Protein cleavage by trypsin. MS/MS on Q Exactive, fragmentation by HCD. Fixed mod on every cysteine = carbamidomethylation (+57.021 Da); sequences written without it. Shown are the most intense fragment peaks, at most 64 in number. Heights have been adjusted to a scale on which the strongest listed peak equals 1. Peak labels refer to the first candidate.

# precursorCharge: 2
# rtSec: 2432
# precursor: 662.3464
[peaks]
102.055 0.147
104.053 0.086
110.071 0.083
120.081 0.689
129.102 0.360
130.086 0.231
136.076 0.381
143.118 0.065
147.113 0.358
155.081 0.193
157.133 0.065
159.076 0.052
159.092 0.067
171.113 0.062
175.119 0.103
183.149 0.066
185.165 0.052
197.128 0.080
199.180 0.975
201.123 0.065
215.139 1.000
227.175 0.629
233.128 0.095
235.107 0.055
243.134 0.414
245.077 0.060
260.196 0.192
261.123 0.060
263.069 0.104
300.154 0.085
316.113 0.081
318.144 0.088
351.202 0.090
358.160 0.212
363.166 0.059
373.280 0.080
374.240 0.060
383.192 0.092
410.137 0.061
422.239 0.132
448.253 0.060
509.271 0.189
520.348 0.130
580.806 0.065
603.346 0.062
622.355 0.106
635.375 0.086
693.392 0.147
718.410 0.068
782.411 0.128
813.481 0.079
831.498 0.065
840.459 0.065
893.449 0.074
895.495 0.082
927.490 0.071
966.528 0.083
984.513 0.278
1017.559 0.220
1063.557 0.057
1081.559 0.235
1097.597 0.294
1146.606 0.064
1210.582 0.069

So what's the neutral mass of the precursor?
(m/z − 1.00728) × 2 = 1322.678 Da.

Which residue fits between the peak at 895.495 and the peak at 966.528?
For a gap of 71.033, the match is alanine (A), with residue mass 71.037.

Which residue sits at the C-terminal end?
K, lysine.

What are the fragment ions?
y1+ +K (147.113) | y2+ +L (260.196) | y3+ +L (373.280) | y4+ +F (520.348) | y5+ +D (635.375) | y6+ +M[Oxidation] (782.411) | y7+ +L (895.495) | y7++ (448.253) | y8+ +A (966.528) | y9+ +D (1081.559) | b2+ +IE (243.134) | b3+ +D (358.160) | y1-H2O+ (129.102) | y1-NH3+ (130.086) | y6-CH4SO+ (718.410) | y6-NH3++ (383.192) | y7-CH4SO+ (831.498) | y9-CH4SO+ (1017.559) | y9-H2O+ (1063.557) | y10-CH4SO+ (1146.606) | a2+ (215.139) | int. ED (245.077) | int. M[Oxidation]D (263.069) | int. DAL (300.154) | int. EDA (316.113) | int. FLL (374.240) | int. M[Oxidation]DF (410.137) | Imm-E (102.055) | Imm-M (104.053) | Imm-F (120.081)

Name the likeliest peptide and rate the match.
IEDALM[Oxidation]DFLLK
How sure: 99%
Apparently also in the isolation window: ILLGSFALSAGFK, charge 2, m/z 662.39; its peaks: b2+ (227.175) | y3+ (351.202) | y4+ (422.239) | y5+ (509.271) | y6+ (622.355) | y7+ (693.392) | y8+ (840.459) | y9+ (927.490) | y10+ (984.513) | y11+ (1097.597)